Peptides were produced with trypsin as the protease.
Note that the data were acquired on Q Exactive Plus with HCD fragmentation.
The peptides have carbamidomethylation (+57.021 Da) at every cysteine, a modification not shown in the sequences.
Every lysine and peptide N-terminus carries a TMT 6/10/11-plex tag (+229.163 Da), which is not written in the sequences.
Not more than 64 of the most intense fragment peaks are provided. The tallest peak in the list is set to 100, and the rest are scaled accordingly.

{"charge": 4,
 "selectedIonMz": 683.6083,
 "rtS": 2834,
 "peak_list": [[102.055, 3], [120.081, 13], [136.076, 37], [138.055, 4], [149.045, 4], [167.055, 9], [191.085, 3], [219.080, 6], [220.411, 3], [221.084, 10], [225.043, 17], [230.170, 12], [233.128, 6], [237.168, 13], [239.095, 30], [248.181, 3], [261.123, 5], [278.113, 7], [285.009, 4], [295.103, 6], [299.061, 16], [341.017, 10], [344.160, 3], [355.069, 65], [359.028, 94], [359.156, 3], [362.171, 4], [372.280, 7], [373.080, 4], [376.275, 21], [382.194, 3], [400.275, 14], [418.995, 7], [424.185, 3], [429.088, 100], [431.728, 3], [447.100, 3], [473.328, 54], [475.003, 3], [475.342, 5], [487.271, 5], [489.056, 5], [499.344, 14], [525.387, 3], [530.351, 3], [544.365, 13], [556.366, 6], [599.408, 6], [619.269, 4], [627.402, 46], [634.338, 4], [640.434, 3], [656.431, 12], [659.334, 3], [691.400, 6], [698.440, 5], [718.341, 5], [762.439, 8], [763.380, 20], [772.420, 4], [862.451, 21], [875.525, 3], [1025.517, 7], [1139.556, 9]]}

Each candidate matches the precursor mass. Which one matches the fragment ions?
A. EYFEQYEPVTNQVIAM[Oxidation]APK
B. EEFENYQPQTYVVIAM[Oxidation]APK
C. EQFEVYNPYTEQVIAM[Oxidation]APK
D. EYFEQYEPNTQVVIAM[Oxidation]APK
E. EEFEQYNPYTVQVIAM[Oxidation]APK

EQFEVYNPYTEQVIAM[Oxidation]APK, option C. b and y ions matched to peaks: 7 for A, 7 for B, 13 for C, 7 for D and 7 for E.

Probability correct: 0.99
Assigned peaks: 376.275: y(1), 473.328: y(2), 237.168: y(2)++, 544.365: y(3), 691.400: y(4), 762.439: y(5), 875.525: y(6), 487.271: b(2), 634.338: b(3), 763.380: b(4), 862.451: b(5), 1025.517: b(6), 1139.556: b(7), 627.402: y(4)-CH4SO, 698.440: y(5)-CH4SO, 344.160: internal PYT-H2O, 359.156: internal TEQ, 362.171: internal PYT, 619.269: internal PYTEQ, 718.341: internal PYTEQV, 102.055: Imm-E, 120.081: Imm-F, 136.076: Imm-Y, 230.170: tag ion